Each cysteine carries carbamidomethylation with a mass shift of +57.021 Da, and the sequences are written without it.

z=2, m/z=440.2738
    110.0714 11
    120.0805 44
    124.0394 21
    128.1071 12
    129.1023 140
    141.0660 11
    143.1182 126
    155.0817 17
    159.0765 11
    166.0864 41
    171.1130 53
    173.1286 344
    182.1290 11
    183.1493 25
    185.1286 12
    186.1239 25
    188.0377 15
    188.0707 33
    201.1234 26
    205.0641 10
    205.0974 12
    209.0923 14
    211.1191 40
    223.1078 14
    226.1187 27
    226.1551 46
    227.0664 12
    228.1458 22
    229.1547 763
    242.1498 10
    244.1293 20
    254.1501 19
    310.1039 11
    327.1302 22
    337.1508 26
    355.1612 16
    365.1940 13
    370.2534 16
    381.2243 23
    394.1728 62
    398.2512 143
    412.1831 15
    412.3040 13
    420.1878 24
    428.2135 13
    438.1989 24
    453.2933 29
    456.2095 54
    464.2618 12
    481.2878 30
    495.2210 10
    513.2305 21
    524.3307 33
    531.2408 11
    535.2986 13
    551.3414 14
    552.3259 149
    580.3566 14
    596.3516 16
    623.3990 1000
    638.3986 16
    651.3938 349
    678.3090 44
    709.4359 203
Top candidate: AVARPGVPL (confident, 99%)
Elemental formula: C40H70N12O10
Explained intensity: 67%
Cleavages seen: 5 of 8
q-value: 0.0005
From protein: Propionyl-CoA carboxylase alpha chain, mitochondrial (pcca-1, Q19842)
Species: Caenorhabditis elegans
Peptide ends: one end was not made by the enzyme
Order taken from the database: A1-V2, P5-G6, P8-L9
Fragment ions:
ion	m/z
a2	143.1182
internal-PG	155.0817
b2	171.1130
internal-AR	228.1458
y2	229.1547
b3	242.1498
internal-PGV	254.1501
a4	370.2534
b4-NH3	381.2243
b4	398.2512
a6	524.3307
b6-NH3	535.2986
b6	552.3259
a7	623.3990
y6	638.3986
b7	651.3938
y7	709.4359

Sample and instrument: Material from Caenorhabditis elegans was analysed. Peptides were produced with chymotrypsin as the protease.